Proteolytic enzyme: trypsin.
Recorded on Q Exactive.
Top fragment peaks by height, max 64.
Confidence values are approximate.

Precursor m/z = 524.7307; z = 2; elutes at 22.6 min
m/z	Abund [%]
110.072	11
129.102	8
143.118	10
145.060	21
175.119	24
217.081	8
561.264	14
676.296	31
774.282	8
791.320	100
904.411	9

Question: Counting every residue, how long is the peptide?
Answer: Number of residues: 9.

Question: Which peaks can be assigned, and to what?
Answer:
- 175.119: y1 +R
- 561.264: y4 +EQE
- 676.296: y5 +D
- 791.320: y6 +D
- 904.411: y7 +L
- 145.060: b2 +SG
- 774.282: y6-NH3

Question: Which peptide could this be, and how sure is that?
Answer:
1. SGLDDEQER (99%)

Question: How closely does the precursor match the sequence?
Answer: Since the calculated m/z is 524.7307, the error works out to 0.0 ppm.

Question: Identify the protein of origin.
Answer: Membrane protein of ER body-like protein (LOC101245142, A0A3Q7FMX6), residues 105 to 113.